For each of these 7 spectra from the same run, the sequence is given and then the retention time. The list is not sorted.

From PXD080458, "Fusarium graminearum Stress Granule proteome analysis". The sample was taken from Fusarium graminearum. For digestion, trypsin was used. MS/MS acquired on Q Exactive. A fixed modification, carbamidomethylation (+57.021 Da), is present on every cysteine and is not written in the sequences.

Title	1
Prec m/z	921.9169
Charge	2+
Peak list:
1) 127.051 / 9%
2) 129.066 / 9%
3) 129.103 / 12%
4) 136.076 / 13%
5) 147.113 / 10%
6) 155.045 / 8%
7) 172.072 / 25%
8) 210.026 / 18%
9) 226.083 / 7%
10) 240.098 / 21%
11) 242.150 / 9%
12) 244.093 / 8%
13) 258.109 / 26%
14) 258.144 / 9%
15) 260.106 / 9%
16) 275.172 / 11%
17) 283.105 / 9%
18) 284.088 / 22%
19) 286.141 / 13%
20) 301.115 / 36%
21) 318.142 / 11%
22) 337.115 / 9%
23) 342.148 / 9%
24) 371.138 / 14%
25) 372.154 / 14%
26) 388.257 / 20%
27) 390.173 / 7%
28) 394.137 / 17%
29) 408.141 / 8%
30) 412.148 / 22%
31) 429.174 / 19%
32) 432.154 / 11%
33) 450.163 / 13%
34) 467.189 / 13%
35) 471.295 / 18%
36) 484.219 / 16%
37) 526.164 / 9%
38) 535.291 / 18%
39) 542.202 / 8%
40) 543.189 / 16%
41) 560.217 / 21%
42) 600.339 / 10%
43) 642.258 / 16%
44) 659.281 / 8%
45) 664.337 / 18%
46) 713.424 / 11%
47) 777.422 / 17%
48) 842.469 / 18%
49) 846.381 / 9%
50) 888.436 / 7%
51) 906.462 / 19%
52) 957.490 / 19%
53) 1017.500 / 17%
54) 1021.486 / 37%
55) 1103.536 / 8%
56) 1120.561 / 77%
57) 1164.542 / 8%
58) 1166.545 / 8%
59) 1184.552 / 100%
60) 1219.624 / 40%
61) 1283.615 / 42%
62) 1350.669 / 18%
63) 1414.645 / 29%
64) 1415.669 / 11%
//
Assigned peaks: y_1+ +K (147.113), y_2+ +Q (275.172), y_3+ +L (388.257), y_4+ +M(ox) (535.291), y_5+ +E (664.337), y_6+ +L (777.422), y_7+ +E (906.462), y_8+ +D (1021.486), y_9+ +Y (1184.552), y_10+ +V (1283.615), y_11+ +M (1414.645), b_2+ +GN (172.072), b_3+ +E (301.115), b_4+ +Q (429.174), b_5+ +M (560.217), b_6+ +V (659.281), y_1-H2O+ (129.103), y_2-NH3+ (258.144), y_4-CH4SO+ (471.295), y_5-CH4SO+ (600.339), y_6-CH4SO+ (713.424), y_8-CH4SO+ (957.490), y_9-CH4SO+ (1120.561), y_9-H2O+ (1166.545), y_10-CH4SO+ (1219.624), y_11-CH4SO+ (1350.669), b_2-NH3+ (155.045), b_3-H2O+ (283.105), b_3-NH3+ (284.088), b_4-NH3+ (412.148), b_5-H2O+ (542.202), b_5-NH3+ (543.189), b_6-NH3+ (642.258), internal-NE-H2O (226.083), internal-EQ-H2O (240.098), internal-LQ (242.150), internal-NE (244.093), internal-EQ (258.109), internal-QM (260.106), internal-NEQ (372.154), internal-YDE (408.141), imm Y (136.076)
Top hit: GNEQMVYDELEM(ox)LQK, almost certain
tR = 51.3 min

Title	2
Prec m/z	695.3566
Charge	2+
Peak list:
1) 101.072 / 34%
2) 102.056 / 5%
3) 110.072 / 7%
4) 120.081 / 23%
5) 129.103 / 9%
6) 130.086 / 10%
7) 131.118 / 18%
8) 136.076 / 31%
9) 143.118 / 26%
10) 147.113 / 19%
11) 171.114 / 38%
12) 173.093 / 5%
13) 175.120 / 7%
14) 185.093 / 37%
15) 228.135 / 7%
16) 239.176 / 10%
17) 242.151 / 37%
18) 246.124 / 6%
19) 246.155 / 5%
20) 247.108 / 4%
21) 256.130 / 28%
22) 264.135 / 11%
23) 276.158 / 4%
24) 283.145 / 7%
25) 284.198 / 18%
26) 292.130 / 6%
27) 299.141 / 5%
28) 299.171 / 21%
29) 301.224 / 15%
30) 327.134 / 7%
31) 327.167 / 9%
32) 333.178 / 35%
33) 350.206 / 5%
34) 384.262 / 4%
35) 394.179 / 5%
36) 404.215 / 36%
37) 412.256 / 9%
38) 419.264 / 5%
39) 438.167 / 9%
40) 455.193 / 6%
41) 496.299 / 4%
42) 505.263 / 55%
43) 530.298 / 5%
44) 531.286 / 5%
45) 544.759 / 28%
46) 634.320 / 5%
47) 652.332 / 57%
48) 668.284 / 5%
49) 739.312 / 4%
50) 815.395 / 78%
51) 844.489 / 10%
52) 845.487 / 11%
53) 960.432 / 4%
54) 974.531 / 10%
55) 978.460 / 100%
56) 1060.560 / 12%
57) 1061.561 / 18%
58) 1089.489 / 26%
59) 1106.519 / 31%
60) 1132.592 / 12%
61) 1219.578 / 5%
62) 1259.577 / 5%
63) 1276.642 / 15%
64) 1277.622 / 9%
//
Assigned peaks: y_1+ +K (147.113), y_2+ +E (276.158), y_3+ +G (333.178), y_4+ +A (404.215), y_5+ +T (505.263), y_6+ +F (652.332), y_7+ +Y (815.395), y_8+ +Y (978.460), y_9+ +Q (1106.519), b_2+ +LG (171.114), b_3+ +L (284.198), b_4+ +Q (412.256), y_1-H2O+ (129.103), y_1-NH3+ (130.086), y_6-H2O+ (634.320), y_9-NH3+ (1089.489), y_9-H2O++ (544.759), a_2+ (143.118), a_4+ (384.262), internal-TA (173.093), internal-LQ (242.151), internal-QY-CO (264.135), internal-QY (292.130), internal-YY-CO (299.141), internal-GLQ (299.171), internal-YY (327.134), internal-QYY (455.193), imm Q (101.072), imm E (102.056), imm F (120.081), imm Y (136.076)
Top hit: LGLQYYFTAGEK, almost certain
tR = 49.3 min

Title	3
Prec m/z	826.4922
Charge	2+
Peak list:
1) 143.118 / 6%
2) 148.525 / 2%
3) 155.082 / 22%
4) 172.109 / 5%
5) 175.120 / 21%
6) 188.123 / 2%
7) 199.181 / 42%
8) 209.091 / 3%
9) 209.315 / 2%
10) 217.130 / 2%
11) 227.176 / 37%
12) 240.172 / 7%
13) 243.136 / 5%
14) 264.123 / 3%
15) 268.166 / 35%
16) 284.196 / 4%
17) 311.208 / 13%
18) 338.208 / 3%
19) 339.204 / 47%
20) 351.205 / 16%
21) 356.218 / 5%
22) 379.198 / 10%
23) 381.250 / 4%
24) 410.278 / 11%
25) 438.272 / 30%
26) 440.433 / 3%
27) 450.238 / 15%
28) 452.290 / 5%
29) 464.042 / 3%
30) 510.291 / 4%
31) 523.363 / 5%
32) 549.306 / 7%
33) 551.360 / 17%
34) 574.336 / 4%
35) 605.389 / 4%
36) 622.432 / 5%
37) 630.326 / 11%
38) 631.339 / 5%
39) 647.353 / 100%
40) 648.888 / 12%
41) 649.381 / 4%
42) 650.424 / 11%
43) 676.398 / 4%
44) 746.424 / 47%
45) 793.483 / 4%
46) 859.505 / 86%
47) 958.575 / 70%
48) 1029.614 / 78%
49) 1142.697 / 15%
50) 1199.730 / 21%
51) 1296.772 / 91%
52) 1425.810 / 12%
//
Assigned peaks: y_1+ +R (175.120), y_5+ (647.353), y_6+ +V (746.424), y_7+ +L (859.505), y_8+ +V (958.575), y_9+ +A (1029.614), y_10+ +L (1142.697), y_12+ +PG (1296.772), y_12++ (648.888), y_13+ +E (1425.810), b_2+ +IL (227.176), b_3+ +E (356.218), b_5+ +PG (510.291), b_8+ +LAV (793.483), y_5-NH3+ (630.326), b_3-H2O+ (338.208), b_7-H2O+ (676.398), a_2+ (199.181), internal-PG (155.082), internal-LE (243.136), internal-PGL (268.166), internal-LAV (284.196), internal-PGLA (339.204), internal-PGLAV (438.272), internal-PGLAVL (551.360)
Top hit: ILEPGLAVLVPFIDR, almost certain
tR = 74.3 min

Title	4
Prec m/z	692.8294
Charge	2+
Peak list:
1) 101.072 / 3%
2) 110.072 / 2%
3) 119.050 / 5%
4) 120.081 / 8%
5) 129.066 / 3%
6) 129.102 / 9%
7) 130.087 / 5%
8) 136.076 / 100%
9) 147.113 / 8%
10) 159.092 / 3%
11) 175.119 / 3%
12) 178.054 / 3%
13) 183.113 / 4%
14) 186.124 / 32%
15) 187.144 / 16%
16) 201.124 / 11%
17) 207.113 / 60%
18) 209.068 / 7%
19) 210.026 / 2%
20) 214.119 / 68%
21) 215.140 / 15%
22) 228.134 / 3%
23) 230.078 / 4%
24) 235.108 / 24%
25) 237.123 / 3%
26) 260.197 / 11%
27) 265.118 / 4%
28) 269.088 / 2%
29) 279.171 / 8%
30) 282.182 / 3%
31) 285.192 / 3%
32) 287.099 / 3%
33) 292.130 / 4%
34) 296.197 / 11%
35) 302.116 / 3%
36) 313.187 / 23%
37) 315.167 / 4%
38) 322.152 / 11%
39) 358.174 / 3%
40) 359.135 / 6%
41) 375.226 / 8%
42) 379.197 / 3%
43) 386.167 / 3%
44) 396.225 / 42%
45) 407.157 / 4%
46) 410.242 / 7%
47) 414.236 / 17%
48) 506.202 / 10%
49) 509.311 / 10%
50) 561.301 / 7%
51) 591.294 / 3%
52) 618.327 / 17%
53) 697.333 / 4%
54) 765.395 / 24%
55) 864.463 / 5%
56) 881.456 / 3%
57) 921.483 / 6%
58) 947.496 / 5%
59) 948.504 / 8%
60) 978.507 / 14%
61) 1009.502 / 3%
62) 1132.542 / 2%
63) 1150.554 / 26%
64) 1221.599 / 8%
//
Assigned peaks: y_1+ +K (147.113), y_2+ +L (260.197), y_3+ +D (375.226), y_4+ +W (561.301), y_5+ +G (618.327), y_6+ +F (765.395), y_7+ +V (864.463), y_8+ +G (921.483), y_9+ +G (978.507), y_11+ +GD (1150.554), y_12+ +A (1221.599), b_2+ +YA (235.108), b_3+ +G (292.130), b_4+ +D (407.157), y_1-H2O+ (129.102), y_1-NH3+ (130.087), y_11-H2O+ (1132.542), a_2+ (207.113), internal-AG-CO (101.072), internal-AG (129.066), internal-GGV (214.119), internal-GDG (230.078), internal-GDGG (287.099), internal-WD (302.116), internal-GWD (359.135), internal-FGWD (506.202), imm F (120.081), imm Y (136.076), imm W (159.092)
Top hit: YAGDGGVFGWDLK, almost certain
tR = 53.0 min

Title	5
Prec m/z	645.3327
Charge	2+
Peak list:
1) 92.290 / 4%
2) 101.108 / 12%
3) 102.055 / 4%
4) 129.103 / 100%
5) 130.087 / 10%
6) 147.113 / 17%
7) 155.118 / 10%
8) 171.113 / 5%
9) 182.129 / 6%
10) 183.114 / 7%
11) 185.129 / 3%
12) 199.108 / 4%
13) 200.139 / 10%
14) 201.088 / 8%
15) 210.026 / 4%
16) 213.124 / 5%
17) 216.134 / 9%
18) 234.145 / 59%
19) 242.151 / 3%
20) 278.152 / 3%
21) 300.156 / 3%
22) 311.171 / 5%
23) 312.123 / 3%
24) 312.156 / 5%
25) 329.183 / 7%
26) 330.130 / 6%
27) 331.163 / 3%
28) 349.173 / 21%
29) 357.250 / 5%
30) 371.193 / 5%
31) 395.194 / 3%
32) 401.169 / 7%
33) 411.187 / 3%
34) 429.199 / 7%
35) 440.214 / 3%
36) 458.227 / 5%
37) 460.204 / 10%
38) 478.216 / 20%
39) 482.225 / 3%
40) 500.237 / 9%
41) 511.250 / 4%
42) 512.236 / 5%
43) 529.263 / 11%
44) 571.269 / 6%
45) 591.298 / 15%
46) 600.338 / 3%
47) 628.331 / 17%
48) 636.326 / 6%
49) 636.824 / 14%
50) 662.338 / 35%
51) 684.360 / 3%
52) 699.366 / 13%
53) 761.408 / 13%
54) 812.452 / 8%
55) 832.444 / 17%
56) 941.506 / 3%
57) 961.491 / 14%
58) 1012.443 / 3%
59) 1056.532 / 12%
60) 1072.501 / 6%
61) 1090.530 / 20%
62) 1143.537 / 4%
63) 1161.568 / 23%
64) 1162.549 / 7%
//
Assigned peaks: y_1+ +K (147.113), y_2+ +S (234.145), y_3+ +D (349.173), y_4+ +E (478.216), y_5+ +I (591.298), y_6+ +A (662.338), y_7+ +V (761.408), y_8+ +A (832.444), y_9+ +E (961.491), y_10+ +E (1090.530), y_11+ +A (1161.568), b_2+ +KA (200.139), b_3+ +E (329.183), b_4+ +E (458.227), b_5+ +A (529.263), b_6+ +V (628.331), b_7+ +A (699.366), b_8+ +I (812.452), b_9+ +E (941.506), b_10+ +D (1056.532), y_1-H2O+ (129.103), y_1-NH3+ (130.087), y_2-H2O+ (216.134), y_3-H2O+ (331.163), y_4-H2O+ (460.204), b_2-H2O+ (182.129), b_2-NH3+ (183.114), b_3-H2O+ (311.171), b_3-NH3+ (312.156), b_4-H2O+ (440.214), b_5-H2O+ (511.250), b_5-NH3+ (512.236), a_1+ (101.108), a_6+ (600.338), precursor-H2O++ (636.326), precursor-NH3++ (636.824), internal-AV (171.113), internal-AI (185.129), internal-AE (201.088), internal-AVA (242.151), internal-EAV (300.156), internal-AEE (330.130), internal-EAVA (371.193), internal-AEEA (401.169), internal-EEAV (429.199), imm E (102.055)
Top hit: KAEEAVAIEDSK, almost certain
tR = 18.8 min

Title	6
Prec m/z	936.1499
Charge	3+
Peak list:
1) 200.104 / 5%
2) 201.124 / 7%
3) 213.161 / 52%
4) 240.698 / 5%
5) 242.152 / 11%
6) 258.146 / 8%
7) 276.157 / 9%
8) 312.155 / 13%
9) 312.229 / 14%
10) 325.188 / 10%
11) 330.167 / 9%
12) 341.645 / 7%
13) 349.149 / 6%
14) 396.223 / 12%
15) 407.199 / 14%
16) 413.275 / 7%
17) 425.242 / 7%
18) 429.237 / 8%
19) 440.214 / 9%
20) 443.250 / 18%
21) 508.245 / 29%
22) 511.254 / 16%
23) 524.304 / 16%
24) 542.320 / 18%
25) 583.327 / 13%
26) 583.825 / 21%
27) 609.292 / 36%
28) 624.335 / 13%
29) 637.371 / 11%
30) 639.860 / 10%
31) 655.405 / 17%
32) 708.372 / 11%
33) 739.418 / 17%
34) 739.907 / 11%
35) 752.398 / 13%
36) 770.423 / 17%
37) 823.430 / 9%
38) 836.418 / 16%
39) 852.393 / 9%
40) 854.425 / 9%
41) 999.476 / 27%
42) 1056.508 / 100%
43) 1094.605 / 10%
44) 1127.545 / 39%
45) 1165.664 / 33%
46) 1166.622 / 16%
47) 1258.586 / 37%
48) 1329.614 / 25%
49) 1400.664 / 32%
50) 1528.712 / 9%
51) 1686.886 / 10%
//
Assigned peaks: y_2+ +EK (276.157), y_3+ +M (407.199), y_4+ +T (508.245), y_5+ +T (609.292), y_6+ +V (708.372), y_7+ +Q (836.418), y_8+ +Y (999.476), y_9+ +G (1056.508), y_10+ +A (1127.545), y_11+ +M (1258.586), y_12+ +A (1329.614), y_13+ +A (1400.664), y_14+ +Q (1528.712), b_2+ +VI (213.161), b_3+ +V (312.229), b_4+ +T (413.275), b_5+ +E (542.320), b_6+ +I (655.405), b_7+ +D (770.423), b_10+ +PIN (1094.605), b_11+ +A (1165.664), y_2-H2O+ (258.146), b_5-H2O+ (524.304), internal-QA (200.104), internal-VT (201.124), internal-LQ (242.152), internal-VTE-H2O (312.155), internal-PIN (325.188), internal-VTE (330.167), internal-GYQ (349.149), internal-PINA (396.223), internal-DPIN (440.214), internal-IVTE (443.250), internal-PINALQ (637.371)
Top hit: VIVTEIDPINALQAAMAGYQVTTMEK, almost certain
tR = 75.2 min

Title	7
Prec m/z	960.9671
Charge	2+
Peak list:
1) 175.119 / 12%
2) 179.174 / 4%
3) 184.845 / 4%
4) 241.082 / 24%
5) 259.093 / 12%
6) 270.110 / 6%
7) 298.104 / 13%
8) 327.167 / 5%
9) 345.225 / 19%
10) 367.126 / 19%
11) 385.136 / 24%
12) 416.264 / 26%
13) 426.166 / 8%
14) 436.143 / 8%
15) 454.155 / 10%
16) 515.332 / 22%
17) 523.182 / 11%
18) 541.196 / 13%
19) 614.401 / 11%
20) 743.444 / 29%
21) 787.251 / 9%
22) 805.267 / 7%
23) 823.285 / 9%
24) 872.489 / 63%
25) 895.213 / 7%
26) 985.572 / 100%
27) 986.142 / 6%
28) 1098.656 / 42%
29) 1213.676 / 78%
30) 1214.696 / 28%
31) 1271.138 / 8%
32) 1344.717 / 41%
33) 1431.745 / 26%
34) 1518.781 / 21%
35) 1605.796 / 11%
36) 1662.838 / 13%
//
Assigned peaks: y_1+ +R (175.119), y_3+ +GL (345.225), y_4+ +A (416.264), y_5+ +V (515.332), y_6+ +V (614.401), y_7+ +E (743.444), y_8+ +E (872.489), y_9+ +L (985.572), y_10+ +I (1098.656), y_11+ +D (1213.676), y_12+ +M (1344.717), y_13+ +S (1431.745), y_14+ +S (1518.781), y_15+ +S (1605.796), y_16+ +G (1662.838), b_2+ +EE (259.093), b_8+ (823.285), b_2-H2O+ (241.082), b_3-H2O+ (298.104), b_4-H2O+ (385.136), b_8-H2O+ (805.267)
Top hit: EEGSSSMDILEEVVAGLR, almost certain
tR = 72.8 min